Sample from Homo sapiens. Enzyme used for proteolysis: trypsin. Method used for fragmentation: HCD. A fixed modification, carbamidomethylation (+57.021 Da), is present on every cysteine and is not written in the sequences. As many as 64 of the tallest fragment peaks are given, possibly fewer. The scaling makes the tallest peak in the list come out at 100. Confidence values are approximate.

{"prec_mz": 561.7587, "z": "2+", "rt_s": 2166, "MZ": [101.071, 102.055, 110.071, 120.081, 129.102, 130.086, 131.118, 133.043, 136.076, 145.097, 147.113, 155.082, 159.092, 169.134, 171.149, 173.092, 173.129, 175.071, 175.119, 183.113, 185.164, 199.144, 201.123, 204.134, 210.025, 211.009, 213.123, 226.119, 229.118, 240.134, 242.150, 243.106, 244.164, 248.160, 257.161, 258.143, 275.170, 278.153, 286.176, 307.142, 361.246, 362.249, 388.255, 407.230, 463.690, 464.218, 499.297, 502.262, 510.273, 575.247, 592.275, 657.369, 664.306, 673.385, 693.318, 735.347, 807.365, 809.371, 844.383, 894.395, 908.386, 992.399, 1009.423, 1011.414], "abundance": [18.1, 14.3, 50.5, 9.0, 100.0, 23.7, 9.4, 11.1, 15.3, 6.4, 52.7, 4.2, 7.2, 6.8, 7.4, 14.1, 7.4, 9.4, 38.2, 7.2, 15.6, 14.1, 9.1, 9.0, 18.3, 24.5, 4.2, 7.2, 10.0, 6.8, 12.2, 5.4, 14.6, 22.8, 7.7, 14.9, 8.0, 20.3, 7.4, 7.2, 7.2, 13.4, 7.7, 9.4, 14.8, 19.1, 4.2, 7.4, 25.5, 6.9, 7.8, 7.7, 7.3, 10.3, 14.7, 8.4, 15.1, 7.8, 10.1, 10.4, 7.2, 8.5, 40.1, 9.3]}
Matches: {"LN(+0.98)SNTQGEMK": "99%"}
Mods: deamidation on N2 | Calculated monoisotopic mass: 1121.5023 Da | Matched intensity: 40% | Source protein: Urokinase-type plasminogen activator (PLAU, P00749) | Protein positions: 244-253 | Order taken from the database: G7-E8
Interpreted peaks:
mz,ion
101.071,imm. Q
102.055,imm. E
129.102,y(1)-H2O+
130.086,y(1)-NH3+
147.113,y(1)+
201.123,a(2)+
229.118,b(2)+
278.153,y(2)+
464.218,y(4)+
575.247,y(5)-NH3+
592.275,y(5)+
693.318,y(6)+
807.365,y(7)+
894.395,y(8)+
992.399,y(9)-NH3+
1009.423,y(9)+